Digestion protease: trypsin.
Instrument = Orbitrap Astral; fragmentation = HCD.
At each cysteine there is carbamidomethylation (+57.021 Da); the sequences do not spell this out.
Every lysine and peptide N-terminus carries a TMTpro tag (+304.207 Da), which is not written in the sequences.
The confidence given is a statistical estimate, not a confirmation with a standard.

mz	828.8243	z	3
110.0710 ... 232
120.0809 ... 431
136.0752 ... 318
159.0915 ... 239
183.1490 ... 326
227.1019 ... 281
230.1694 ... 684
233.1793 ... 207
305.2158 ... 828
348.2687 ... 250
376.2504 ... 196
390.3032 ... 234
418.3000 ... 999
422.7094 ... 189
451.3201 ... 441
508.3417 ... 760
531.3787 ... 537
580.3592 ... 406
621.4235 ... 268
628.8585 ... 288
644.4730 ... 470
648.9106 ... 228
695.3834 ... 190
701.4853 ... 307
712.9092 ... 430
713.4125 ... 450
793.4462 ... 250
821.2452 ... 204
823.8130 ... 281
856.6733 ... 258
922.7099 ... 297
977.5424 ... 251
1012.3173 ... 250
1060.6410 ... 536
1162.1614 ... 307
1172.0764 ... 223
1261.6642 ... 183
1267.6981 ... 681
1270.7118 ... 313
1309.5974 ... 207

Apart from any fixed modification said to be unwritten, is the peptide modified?
No modification to report.

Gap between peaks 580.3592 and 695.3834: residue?
The match is aspartate (D): gap 115.0242, residue mass 115.0269.

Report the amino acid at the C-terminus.
K (lysine).

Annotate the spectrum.
451.3201 y_1; 580.3592 y_2; 695.3834 y_3; 628.8585 y_5++; 712.9092 y_7++; 977.5424 y_12++; 418.3000 b_1; 531.3787 b_2; 644.4730 b_3; 701.4853 b_4; 1060.6410 b_7; 390.3032 a_1; 305.2158 tag ion; 713.4125 y_7++ isotope

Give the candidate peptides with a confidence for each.
ILLGMLDPAEKDEK
Estimated probability: 0.99

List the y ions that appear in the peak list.
y1, y2, y3, y5, y7 and y12.

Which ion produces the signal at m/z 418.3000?
m/z 418.3000 is labelled b_1, which refers to the first residue (I), charge 1+.

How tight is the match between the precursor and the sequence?
The calculated m/z equals 828.8236; accordingly, the error equals +0.8 ppm.

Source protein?
Peroxiredoxin-6 (PRDX6, P30041), residues 112 to 125.